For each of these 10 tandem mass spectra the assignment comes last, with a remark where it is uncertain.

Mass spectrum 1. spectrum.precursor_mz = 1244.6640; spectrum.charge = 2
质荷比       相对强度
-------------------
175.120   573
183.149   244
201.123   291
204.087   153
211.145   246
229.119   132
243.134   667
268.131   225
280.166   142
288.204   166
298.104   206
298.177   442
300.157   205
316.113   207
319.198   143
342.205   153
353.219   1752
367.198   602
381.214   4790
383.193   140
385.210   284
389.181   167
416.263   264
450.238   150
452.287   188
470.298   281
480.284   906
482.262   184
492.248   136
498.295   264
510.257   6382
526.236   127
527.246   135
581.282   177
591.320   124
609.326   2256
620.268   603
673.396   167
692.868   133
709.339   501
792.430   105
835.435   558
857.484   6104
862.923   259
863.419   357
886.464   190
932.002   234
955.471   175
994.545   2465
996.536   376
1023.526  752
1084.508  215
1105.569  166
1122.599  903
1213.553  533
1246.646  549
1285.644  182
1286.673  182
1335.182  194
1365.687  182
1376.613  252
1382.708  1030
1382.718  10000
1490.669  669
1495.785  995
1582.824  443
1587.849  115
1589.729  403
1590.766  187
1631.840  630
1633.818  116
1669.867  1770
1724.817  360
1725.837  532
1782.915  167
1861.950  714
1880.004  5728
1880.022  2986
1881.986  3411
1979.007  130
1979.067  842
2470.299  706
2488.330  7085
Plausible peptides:
- IN(-nh3)GLEVPISSLPYQHPSGSIQIR (prob. 0.70)
Fragment matches: 175.120 -> y1, 183.149 -> internal PI-CO, 201.123 -> internal IS, 211.145 -> internal PI, 229.119 -> internal EV, 243.134 -> internal LE, 268.131 -> b3, 280.166 -> internal PIS-H2O, 288.204 -> y2, 298.177 -> internal PIS, 300.157 -> internal GLE, 342.205 -> internal LEV, 353.219 -> a4, 381.214 -> b4, 385.210 -> internal PISS, 389.181 -> internal PYQ, 416.263 -> y3, 482.262 -> a5, 492.248 -> b5-H2O, 498.295 -> internal PISSL, 510.257 -> b5, 591.320 -> b6-H2O, 609.326 -> b6, 673.396 -> y6, 835.435 -> y15^2, 857.484 -> y8, 932.002 -> y17-NH3^2, 994.545 -> y9, 1105.569 -> y10-NH3, 1122.599 -> y10, 1285.644 -> y11, 1365.687 -> y12-NH3, 1382.718 -> y12, 1495.785 -> y13, 1582.824 -> y14, 1631.840 -> b15, 1669.867 -> y15, 1880.004 -> y17, 1979.067 -> y18, 2488.330 -> p

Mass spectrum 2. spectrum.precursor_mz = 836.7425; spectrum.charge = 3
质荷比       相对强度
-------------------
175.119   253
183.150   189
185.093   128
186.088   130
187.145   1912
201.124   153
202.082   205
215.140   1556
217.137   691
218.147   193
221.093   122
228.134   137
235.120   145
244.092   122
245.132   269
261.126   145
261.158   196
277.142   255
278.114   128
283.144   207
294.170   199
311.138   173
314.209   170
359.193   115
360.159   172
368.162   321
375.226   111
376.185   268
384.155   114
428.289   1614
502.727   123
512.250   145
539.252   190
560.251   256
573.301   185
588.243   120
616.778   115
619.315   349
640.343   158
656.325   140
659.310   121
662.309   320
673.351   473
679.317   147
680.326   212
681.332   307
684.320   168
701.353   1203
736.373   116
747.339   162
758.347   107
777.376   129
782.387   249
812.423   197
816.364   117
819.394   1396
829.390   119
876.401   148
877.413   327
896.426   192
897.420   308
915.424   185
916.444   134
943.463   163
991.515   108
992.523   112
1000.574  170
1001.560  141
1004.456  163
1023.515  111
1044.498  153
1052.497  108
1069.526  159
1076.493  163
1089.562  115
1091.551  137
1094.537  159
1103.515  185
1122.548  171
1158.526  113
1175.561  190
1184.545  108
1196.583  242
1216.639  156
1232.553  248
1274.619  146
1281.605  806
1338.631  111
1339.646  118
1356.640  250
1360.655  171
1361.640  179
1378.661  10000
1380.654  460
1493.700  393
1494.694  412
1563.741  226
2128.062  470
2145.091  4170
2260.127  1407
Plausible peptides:
- TLVGYGYFIDPPDQETAHQVEK isolated at M+1 (prob. 0.99)
Calculated mass: 2506.2016 Da
Order taken from the database: T1-L2, G4-Y7, F8-I9, Q14-E15, T16-A17, H18-Q19, V20-K22
Fragment matches: 187.145 -> a2, 215.140 -> b2, 221.093 -> internal GY, 228.134 -> internal QV, 244.092 -> internal DQ, 261.158 -> internal FI, 278.114 -> internal GYG, 283.144 -> internal YF-CO, 311.138 -> internal YF, 314.209 -> b3, 368.162 -> internal GYF, 375.226 -> y3, 376.185 -> internal FID, 384.155 -> internal YGY, 539.252 -> internal YFID, 573.301 -> b6-H2O, 640.343 -> y5, 681.332 -> y12-NH3^2, 736.373 -> b7-H2O, 747.339 -> y13^2, 812.423 -> y7, 877.413 -> y15^2, 1052.497 -> y9-NH3, 1069.526 -> y9, 1184.545 -> y10, 1281.605 -> y11, 1360.655 -> y12-H2O, 1361.640 -> y12-NH3, 1378.661 -> y12, 1493.700 -> y13, 1494.694 -> y13 M+1

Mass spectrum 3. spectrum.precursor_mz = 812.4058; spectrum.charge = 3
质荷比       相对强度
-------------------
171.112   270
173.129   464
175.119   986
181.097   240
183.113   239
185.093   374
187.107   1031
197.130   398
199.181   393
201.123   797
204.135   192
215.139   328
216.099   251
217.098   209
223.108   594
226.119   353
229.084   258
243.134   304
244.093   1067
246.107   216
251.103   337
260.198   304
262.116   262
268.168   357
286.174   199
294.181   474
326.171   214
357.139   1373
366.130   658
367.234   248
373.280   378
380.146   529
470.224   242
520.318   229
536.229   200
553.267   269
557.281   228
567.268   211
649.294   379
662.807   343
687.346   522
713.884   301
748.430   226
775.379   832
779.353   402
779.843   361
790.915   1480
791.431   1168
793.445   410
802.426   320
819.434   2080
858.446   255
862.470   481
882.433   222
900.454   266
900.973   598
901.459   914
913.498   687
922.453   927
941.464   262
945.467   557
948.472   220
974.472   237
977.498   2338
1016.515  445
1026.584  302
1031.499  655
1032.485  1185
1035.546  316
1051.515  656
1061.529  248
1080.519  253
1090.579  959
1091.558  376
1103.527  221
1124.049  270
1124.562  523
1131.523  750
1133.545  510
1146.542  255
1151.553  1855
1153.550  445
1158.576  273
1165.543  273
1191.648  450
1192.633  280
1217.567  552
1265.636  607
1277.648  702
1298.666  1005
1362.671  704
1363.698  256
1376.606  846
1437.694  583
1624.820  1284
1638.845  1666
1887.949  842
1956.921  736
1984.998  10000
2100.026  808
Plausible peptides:
- SVFDPSYGPGPSLRPQNVSSWR isolated at M+2 (prob. 0.90)
Calculated mass: 2432.1873 Da
Order taken from the database: S1-V2, P9-G10, P11-W21
Fragment matches: 175.119 -> y1, 187.107 -> b2, 713.884 -> y12^2, 790.915 -> y14^2, 819.434 -> y15^2, 900.973 -> y16^2, 941.464 -> b18-NH3^2, 1124.049 -> y20^2, 1887.949 -> y17, 1984.998 -> y18, 2100.026 -> y19

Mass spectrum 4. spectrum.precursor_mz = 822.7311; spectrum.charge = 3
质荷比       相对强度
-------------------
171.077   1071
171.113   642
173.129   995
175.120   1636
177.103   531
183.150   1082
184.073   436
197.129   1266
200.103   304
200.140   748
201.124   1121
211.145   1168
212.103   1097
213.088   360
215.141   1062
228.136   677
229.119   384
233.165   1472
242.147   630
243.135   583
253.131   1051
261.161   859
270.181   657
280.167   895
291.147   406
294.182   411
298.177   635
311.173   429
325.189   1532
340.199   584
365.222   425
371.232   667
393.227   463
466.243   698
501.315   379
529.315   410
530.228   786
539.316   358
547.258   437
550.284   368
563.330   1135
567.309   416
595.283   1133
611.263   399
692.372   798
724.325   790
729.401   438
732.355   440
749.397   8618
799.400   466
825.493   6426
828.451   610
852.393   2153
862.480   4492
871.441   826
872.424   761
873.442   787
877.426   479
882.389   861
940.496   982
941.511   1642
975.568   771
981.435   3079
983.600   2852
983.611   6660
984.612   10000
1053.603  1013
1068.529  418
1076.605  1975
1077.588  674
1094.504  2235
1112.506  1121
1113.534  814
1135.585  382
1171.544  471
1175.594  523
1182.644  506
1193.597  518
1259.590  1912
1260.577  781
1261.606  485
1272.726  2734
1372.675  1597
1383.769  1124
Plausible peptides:
- LQQLFN(-nh3)HTM(ox)FILEQEEYQR (prob. 0.50)
- LQQ(-nh3)LFNHTM(ox)FILEQEEYQR (prob. 0.20)
Positional isomers that this scan does not fully resolve.
Fragment matches (first sequence): 175.120 -> y1, 242.147 -> b2, 466.243 -> y3, 595.283 -> y4, 724.325 -> y5, 799.400 -> b13-NH3^2, 852.393 -> y6, 981.435 -> y7, 1094.504 -> y8, 1112.506 -> b9, 1259.590 -> b10, 1372.675 -> b11

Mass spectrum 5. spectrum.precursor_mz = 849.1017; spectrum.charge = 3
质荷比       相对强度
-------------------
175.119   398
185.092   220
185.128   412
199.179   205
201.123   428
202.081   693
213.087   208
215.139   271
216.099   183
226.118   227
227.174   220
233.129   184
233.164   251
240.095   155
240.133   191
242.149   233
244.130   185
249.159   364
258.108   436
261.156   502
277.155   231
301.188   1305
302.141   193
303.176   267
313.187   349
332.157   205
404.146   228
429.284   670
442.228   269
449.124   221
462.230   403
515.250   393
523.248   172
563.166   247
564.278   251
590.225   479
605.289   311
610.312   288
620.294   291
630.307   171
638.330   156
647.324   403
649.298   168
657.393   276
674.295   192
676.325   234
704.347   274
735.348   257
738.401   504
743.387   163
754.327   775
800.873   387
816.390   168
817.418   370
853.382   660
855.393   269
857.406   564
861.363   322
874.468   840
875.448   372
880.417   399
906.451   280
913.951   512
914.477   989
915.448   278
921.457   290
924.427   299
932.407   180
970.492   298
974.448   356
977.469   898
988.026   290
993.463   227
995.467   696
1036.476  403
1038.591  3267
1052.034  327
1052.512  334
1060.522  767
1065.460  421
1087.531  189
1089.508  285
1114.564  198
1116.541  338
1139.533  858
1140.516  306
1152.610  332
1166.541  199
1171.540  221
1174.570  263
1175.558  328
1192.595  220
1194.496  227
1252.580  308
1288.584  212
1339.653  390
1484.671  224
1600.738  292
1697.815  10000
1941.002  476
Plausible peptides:
- ALQEYILLC(cam)C(cam)QNPGGGLLDKPGK isolated at M+1 (prob. 0.90)
Calculated mass: 2543.2876 Da
Order taken from the database: A1-L2, C9-N12, P13-L17, L18-D19, P21-K23
Fragment matches: 185.128 -> b2, 301.188 -> y3, 313.187 -> b3, 429.284 -> y4, 442.228 -> b4, 605.289 -> b5, 657.393 -> y6, 800.873 -> y15^2, 913.951 -> y17^2, 970.492 -> y18^2, 1038.591 -> y11, 1052.034 -> y19^2, 1087.531 -> b9-NH3, 1116.541 -> y20^2, 1600.738 -> y15

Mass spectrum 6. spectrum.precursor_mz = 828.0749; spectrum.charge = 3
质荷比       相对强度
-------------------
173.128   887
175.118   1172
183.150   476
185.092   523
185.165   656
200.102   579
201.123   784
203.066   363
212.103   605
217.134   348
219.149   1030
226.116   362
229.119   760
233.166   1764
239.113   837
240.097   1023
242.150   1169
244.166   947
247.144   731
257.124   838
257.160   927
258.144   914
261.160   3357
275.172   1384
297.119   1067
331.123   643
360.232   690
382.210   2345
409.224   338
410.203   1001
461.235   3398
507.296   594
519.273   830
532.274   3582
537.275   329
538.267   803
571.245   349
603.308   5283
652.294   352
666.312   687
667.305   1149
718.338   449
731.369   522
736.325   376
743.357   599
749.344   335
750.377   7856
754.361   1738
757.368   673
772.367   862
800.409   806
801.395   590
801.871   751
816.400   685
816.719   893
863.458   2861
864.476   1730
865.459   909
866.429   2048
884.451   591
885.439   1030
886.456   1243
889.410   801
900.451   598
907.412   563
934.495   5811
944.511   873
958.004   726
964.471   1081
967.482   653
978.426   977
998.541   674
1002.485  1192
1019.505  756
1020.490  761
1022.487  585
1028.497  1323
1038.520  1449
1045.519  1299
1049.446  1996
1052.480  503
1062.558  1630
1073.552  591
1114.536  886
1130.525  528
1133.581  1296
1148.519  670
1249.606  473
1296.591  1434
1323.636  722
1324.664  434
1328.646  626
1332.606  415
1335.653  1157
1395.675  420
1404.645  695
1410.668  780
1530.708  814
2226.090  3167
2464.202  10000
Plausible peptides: not identified

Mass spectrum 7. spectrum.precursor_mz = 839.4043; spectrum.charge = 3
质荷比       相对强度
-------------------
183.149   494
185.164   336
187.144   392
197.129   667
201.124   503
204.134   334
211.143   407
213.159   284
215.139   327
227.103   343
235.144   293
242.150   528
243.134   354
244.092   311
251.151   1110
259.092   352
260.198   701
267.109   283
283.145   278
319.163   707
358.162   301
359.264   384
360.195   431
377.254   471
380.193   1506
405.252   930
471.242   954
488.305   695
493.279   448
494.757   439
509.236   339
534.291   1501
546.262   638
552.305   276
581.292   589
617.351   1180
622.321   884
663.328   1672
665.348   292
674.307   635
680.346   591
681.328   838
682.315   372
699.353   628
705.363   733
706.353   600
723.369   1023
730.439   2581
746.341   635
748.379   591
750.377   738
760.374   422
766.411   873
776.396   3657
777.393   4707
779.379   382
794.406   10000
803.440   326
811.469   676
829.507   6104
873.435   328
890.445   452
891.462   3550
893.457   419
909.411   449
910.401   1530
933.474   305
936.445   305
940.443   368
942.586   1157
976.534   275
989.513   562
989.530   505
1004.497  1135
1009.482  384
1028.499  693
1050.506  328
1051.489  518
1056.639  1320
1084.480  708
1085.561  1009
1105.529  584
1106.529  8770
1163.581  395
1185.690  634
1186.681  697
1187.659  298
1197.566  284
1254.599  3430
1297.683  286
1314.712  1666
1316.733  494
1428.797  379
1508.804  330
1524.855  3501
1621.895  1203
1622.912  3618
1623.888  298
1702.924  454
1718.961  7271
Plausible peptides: unidentified

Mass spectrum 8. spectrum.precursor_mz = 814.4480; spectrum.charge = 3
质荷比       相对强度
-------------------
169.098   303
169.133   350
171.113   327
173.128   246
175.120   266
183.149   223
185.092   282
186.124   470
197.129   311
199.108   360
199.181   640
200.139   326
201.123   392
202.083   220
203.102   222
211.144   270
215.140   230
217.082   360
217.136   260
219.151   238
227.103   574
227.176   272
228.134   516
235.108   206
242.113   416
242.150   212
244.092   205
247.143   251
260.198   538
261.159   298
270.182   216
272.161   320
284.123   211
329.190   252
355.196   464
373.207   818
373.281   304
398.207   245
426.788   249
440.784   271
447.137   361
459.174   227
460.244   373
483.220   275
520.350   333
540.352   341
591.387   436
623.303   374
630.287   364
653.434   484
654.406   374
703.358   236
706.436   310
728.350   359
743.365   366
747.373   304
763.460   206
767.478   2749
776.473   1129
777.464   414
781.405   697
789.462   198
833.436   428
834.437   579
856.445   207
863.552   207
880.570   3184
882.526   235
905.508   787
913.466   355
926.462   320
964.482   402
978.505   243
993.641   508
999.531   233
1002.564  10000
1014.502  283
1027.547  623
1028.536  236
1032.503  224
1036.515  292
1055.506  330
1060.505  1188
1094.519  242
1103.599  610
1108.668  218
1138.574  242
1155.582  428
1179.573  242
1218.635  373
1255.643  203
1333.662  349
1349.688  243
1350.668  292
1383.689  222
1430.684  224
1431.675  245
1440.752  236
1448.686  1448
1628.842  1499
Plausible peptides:
- LLK(cam)QINIIDDDTPEGQAFLLK (prob. 0.55)
- (cam)-LLKQINIIDDDTPEGQAFLLK (prob. 0.15)
Positional isomers that this scan does not fully resolve.
Fragment matches (first sequence): 171.113 -> internal TP-CO, 199.108 -> internal TP, 199.181 -> a2, 200.139 -> internal IN-CO, 217.082 -> internal DT, 227.103 -> internal PE, 227.176 -> b2, 228.134 -> internal IN, 242.150 -> internal QI, 260.198 -> y2, 261.159 -> internal FL, 284.123 -> internal PEG, 373.281 -> y3, 440.784 -> b7^2, 447.137 -> internal DDDT, 459.174 -> internal IDDD, 483.220 -> internal PEGQA, 520.350 -> y4, 540.352 -> b4, 591.387 -> y5, 630.287 -> internal PEGQAF, 653.434 -> b5, 767.478 -> b6, 776.473 -> y7, 833.436 -> b14^2, 880.570 -> b7, 905.508 -> y8, 993.641 -> b8, 1002.564 -> y9, 1103.599 -> y10, 1108.668 -> b9, 1218.635 -> y11, 1333.662 -> y12, 1430.684 -> y13-H2O, 1431.675 -> y13-NH3, 1448.686 -> y13

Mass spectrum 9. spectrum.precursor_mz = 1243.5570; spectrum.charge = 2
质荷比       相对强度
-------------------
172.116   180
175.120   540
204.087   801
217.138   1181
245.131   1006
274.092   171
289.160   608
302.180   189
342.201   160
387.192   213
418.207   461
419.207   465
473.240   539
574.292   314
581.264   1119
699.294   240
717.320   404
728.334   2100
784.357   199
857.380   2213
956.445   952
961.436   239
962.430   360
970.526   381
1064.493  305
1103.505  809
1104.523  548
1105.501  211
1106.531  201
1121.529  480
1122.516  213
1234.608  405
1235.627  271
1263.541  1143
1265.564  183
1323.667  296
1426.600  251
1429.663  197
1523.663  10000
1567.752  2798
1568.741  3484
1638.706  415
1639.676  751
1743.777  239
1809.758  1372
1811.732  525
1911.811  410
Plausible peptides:
- MILDTTGNDPYC(cam)FVEFYENR isolated at M+2 (prob. 0.90)
Calculated mass: 2483.0773 Da
Order taken from the database: M1-I2, L3-D4, G7-N8
Fragment matches: 175.120 -> y1, 217.138 -> a2, 245.131 -> b2, 289.160 -> y2, 342.201 -> internal ILD, 418.207 -> y3, 473.240 -> b4, 574.292 -> b5, 581.264 -> y4, 728.334 -> y5, 857.380 -> y6, 956.445 -> y7, 961.436 -> b9, 1103.505 -> y8, 1263.541 -> y9, 1426.600 -> y10, 1523.663 -> y11, 1638.706 -> y12, 1809.758 -> y14

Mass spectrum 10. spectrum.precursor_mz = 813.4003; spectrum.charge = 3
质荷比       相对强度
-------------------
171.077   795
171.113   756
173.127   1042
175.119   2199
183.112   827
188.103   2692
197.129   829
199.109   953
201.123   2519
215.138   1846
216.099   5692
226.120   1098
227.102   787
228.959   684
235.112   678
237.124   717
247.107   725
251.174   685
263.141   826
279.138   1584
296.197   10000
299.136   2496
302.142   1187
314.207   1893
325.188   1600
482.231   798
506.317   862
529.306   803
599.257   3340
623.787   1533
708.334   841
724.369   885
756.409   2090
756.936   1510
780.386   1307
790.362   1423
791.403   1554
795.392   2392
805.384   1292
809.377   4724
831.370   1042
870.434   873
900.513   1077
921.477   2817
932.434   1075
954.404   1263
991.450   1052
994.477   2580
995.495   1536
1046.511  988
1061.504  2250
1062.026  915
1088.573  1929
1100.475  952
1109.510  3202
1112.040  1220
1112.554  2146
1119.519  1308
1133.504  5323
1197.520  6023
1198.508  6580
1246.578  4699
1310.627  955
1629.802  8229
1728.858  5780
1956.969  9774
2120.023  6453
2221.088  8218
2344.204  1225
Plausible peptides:
- NTTYDLVANVVHDGKPTEGSYR isolated at M+2 (prob. 0.99)
Calculated mass: 2435.1717 Da
Order taken from the database: N1-T2, A8-V11, G14-K15, P16-E18, G19-Y21
Fragment matches: 171.113 -> internal VA, 175.119 -> y1, 188.103 -> a2, 199.109 -> internal PT, 216.099 -> b2, 299.136 -> b3-H2O, 482.231 -> y4, 623.787 -> y11^2, 708.334 -> b6, 790.362 -> b7-NH3, 809.377 -> y7, 921.477 -> y17^2, 994.477 -> y9, 1109.510 -> y10, 1246.578 -> y11, 1310.627 -> b12-NH3, 1629.802 -> y15, 1728.858 -> y16, 1956.969 -> y18, 2120.023 -> y19, 2221.088 -> y20

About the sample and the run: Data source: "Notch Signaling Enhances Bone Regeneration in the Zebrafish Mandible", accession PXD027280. Organism of origin: Danio rerio. The protease here was trypsin. The instrument was Q Exactive HF. Fragments with a clear isotope pattern were recalculated as singly charged ions.